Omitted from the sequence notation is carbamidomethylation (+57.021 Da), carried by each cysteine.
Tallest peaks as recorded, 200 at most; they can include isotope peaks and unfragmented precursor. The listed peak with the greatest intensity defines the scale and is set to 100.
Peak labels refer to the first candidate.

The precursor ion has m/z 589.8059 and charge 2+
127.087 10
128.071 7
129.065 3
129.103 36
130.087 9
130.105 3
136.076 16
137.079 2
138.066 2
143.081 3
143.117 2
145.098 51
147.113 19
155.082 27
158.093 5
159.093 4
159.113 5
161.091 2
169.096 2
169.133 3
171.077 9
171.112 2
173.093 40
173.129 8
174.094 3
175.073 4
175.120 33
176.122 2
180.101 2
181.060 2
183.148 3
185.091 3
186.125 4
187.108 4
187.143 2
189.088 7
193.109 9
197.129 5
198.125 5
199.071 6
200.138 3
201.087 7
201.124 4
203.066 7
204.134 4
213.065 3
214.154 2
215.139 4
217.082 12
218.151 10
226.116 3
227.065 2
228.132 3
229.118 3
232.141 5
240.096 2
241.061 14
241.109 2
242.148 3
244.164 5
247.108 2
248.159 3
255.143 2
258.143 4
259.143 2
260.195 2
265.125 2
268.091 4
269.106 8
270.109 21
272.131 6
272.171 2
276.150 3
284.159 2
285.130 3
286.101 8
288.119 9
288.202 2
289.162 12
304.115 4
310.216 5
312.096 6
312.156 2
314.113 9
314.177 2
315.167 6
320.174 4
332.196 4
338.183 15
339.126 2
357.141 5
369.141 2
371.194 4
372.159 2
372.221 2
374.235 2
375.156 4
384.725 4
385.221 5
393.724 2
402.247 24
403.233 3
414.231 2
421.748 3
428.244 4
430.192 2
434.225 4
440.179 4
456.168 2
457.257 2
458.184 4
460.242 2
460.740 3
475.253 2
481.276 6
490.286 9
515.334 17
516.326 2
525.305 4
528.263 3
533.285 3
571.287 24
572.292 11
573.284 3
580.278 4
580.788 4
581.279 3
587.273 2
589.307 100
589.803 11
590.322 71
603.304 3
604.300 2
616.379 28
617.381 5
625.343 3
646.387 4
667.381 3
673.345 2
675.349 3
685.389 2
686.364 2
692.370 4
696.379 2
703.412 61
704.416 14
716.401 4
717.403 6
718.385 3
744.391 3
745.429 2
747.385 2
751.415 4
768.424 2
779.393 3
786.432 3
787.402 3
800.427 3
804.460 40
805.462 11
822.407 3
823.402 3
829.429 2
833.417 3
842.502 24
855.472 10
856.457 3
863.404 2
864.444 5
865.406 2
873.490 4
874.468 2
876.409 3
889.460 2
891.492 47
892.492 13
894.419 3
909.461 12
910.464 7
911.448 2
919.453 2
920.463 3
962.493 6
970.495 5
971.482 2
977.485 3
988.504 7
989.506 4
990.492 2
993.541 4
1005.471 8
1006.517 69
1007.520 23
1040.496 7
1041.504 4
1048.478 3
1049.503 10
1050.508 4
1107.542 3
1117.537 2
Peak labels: y1 (175.120); y2 (289.162); y3 (402.247); y4 (515.334); y5 (616.379); y6 (703.412); y7 (804.460); y8 (891.492); y9 (1006.517); b2 (173.093); b3 (288.119); b4 (375.156); y1-NH3 (158.093); y3-NH3 (385.221); y7-H2O 2+ (393.724); y8-H2O (873.490); y8-NH3 (874.468); y9-H2O (988.504); b2-H2O (155.082); b3-H2O (270.109); b4-H2O (357.141); b5-H2O (458.184); a2 (145.098); prec 2+ (589.803); internal ST-CO (161.091); internal ST-H2O (171.077); internal DS-CO (175.073); internal TI-CO (187.143); internal ST (189.088); internal TI-H2O (197.129); internal TD-H2O (199.071); internal DS (203.066); internal TI (215.139); internal TD (217.082); internal TDS (304.115); b2 iso1 (174.094); y1 iso1 (176.122); y5 iso1 (617.381); y6 iso1 (704.416); y7 iso1 (805.462); y8 iso1 (892.492); y9-H2O iso1 (989.506); y9 iso1 (1007.520)
Assignment: ATDSTSTILNR
Chance of being right: 0.99
Elemental formula: C47H83N15O20; Calculated mass: 1177.5939 Da; Intensity explained: 43%; Bonds covered: 9 of 10; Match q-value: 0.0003

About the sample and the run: organism=Bombyx mori. Sample conditions: material: whole animal; time: pupa, day 3 post-pupation; stage: pupa. The peptides come from proteins digested with trypsin. Instrument used: Orbitrap Exploris 480. Fragmentation used: HCD.